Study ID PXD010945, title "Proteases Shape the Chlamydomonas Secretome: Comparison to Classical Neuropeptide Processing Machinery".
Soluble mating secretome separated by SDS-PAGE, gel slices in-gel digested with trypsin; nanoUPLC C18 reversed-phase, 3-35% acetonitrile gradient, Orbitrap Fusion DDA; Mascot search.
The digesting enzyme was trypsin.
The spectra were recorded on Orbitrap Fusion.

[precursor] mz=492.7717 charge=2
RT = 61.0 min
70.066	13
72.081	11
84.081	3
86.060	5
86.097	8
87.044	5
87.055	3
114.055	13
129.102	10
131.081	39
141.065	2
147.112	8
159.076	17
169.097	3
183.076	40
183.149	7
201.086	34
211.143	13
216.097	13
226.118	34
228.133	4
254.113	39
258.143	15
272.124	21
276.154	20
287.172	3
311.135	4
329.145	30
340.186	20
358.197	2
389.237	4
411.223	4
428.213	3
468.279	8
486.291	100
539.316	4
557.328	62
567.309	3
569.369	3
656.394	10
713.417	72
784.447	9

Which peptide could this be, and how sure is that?
(+42.01)-ASAGVAPLEK (0.99)

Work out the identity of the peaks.
y(1) = 147.112, y(2) = 276.154, y(3) = 389.237, y(4) = 486.291, y(5) = 557.328, y(6) = 656.394, y(7) = 713.417, y(8) = 784.447, b(1) = 114.055, b(2) = 201.086, b(3) = 272.124, b(4) = 329.145, b(5) = 428.213, y(1)-H2O = 129.102, y(2)-H2O = 258.143, y(4)-H2O = 468.279, y(5)-H2O = 539.316, b(2)-H2O = 183.076, b(3)-H2O = 254.113, b(4)-H2O = 311.135, a(1) = 86.060, internal-SA-CO = 131.081, internal-SA-H2O = 141.065, internal-SA = 159.076, internal-AP = 169.097, internal-PL-CO = 183.149, internal-PL = 211.143, internal-SAG = 216.097, internal-AGV = 228.133, internal-PLE = 340.186, internal-APLE = 411.223, immonium P = 70.066, immonium V = 72.081, immonium K-NH3 = 84.081, immonium L/I = 86.097

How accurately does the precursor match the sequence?
The computed m/z is 492.7717; the error is therefore +0.1 ppm.